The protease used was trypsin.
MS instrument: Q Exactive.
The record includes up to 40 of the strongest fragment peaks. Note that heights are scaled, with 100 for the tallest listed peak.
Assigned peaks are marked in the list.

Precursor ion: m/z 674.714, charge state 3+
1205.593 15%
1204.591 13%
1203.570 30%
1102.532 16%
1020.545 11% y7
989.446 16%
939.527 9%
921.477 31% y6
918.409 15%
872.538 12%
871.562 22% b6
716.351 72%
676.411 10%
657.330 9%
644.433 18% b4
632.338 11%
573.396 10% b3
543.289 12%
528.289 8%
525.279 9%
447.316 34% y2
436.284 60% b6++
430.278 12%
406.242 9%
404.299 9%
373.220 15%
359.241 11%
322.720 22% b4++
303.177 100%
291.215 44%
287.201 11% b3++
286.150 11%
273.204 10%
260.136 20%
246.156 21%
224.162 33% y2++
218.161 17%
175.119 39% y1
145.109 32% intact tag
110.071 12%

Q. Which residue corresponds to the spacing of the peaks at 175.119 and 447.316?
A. Gap of 272.197 observed, consistent with residue mass 272.197 for lysine (K) with an iTRAQ 4-plex tag.

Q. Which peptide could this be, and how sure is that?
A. [+144.1021]-K[+144.1021]GVAINMVTEEDK[+144.1021]R
Confidence: confident, 99%
Alternative assignments: -

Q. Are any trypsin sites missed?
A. Missed sites: 2, after K1 and K13.

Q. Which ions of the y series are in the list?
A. y1, y2, y6 and y7.